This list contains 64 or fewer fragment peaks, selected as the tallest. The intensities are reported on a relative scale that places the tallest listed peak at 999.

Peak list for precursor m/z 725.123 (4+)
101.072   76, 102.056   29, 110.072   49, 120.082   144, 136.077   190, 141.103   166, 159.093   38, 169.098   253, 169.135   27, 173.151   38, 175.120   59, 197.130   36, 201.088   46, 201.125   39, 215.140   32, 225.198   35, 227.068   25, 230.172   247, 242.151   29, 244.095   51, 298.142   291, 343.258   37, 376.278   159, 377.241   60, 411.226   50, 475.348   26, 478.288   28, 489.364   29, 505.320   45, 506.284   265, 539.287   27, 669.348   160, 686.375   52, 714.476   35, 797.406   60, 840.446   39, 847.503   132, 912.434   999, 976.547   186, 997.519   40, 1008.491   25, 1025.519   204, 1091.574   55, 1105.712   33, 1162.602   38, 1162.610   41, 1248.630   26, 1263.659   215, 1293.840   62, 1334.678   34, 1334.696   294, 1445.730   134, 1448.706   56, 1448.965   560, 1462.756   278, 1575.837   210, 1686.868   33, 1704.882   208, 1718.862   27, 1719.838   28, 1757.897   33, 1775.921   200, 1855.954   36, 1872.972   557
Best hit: (tmt)-FEYQDIPAELQATADEWREK(tmt) (0.99)
Modifications: a TMT 6/10/11-plex tag on the N-terminus and a TMT 6/10/11-plex tag on K20
Elemental formula: C125[13C]8H199N29[15N]2O41
Intensity explained: 82%
Taxon: Cupriavidus necator
Neutral mass: 2896.463 Da
Order not shown by the fragments: W17-R18
Labelled peaks:
y1: 376.278
y2: 505.320
y4: 847.503
y5: 976.547
y6: 1091.574
y7: 1162.602
y8: 1263.659
y9: 1334.696
y10: 1462.756
y11: 1575.837
y12: 1704.882
y13: 1775.921
y14: 1872.972
b1: 377.241
b2: 506.284
b3: 669.348
b4: 797.406
b5: 912.434
b6: 1025.519
y10-17: 1445.730
y12-18: 1686.868
y13-18: 1757.897
y14-17: 1855.954
b6-17: 1008.491
b13-17: 1718.862
a2: 478.288
a6: 997.519
int PA-28: 141.103
int PA: 169.098
int AE: 201.088
int LQ: 242.151
int QD: 244.095
int PAE: 298.142
int IPAE: 411.226
int PAELQ: 539.287
imm Q: 101.072
imm E: 102.056
imm F: 120.082
imm Y: 136.077
imm W: 159.093
tag ion: 230.172

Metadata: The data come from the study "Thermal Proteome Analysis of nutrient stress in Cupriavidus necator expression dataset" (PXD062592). Taxon: Cupriavidus necator H16. Sample conditions: strain: H16; material: cells. The protein sample was treated with trypsin for digestion. Instrument = Q Exactive. Multiply charged fragments may be listed at their singly charged m/z, since the data were charge-deconvoluted.